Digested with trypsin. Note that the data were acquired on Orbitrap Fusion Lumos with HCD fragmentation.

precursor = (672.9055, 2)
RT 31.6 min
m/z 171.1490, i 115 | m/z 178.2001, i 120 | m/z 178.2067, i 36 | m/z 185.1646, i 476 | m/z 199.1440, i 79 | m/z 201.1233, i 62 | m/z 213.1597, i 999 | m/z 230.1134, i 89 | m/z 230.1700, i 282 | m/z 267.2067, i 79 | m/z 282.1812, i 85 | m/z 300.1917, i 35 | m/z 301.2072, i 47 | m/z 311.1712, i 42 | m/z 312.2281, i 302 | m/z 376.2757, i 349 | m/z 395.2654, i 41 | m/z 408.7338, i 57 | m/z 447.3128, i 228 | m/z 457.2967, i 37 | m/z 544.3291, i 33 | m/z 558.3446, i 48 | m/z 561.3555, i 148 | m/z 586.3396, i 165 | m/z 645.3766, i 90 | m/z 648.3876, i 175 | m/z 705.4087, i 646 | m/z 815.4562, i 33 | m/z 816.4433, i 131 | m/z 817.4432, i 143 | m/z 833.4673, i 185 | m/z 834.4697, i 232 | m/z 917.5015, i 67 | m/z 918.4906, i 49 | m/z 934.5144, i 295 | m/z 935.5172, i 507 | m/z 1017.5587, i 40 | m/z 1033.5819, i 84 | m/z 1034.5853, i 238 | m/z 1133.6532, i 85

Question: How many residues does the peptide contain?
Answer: 11 residues.

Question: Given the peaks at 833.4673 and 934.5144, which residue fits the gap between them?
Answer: The observed gap, 101.0471, agrees with the residue mass of threonine (T), 101.0477.

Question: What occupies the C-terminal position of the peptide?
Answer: Lysine (K)

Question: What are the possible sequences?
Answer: VLVVTQGSNAK[TMT6plex]
Confidence: very strong, 99%

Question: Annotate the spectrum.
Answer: 171.1490 (internal VV-28); 185.1646 (a2); 199.1440 (internal VV); 201.1233 (internal VT); 213.1597 (b2); 230.1134 (internal TQ); 230.1700 (intact tag); 282.1812 (internal VVT-18); 300.1917 (internal VVT); 312.2281 (b3); 376.2757 (y1); 447.3128 (y2); 544.3291 (y3-17); 561.3555 (y3); 648.3876 (y4); 705.4087 (y5); 815.4562 (y6-18); 816.4433 (y6-17); 833.4673 (y6); 934.5144 (y7); 1033.5819 (y8)

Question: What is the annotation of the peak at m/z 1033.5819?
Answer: m/z 1033.5819, ion y8, the last 8 residues (VTQGSNAK), charge 1+.

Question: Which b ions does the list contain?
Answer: b2 and b3.